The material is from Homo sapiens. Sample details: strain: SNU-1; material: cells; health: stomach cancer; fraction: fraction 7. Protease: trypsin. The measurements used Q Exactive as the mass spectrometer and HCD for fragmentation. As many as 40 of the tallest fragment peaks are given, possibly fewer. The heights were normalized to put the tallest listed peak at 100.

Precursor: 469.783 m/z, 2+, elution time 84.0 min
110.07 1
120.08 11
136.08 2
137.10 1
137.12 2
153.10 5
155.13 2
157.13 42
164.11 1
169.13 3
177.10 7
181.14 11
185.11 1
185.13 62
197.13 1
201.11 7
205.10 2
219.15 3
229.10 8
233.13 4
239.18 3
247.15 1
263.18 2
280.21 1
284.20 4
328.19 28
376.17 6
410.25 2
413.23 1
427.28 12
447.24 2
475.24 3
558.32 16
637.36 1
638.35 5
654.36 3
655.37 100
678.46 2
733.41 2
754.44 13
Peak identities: 655.37 [y5]; 185.13 [b2]; 157.13 [a2]; 328.19 [y5^2]; 558.32 [y4]; 754.44 [y6]; 427.28 [y3]; 120.08 [Imm-F]; 181.14 [y1]; 229.10 [int PM]; 201.11 [int PM-28]; 376.17 [int PMF]; 638.35 [y5-17]; 284.20 [b3]; 169.13 [int VP-28]; 219.15 [int FV-28]; 475.24 [int VPMF]; 410.25 [y3-17]; 263.18 [y2-17]; 247.15 [int FV]; 197.13 [int VP]; 164.11 [y1-17]; 280.21 [y2]
Sequences that fit:
1. ALVPMFVR[+6.0201] (0.99)
Modified residues: a heavy SILAC label on R8 | Matched intensity: 89% | From protein: NADPH--cytochrome P450 reductase (POR, P16435) | Position in protein: 507-514 | Species: Homo sapiens | Measured neutral mass: 937.551 Da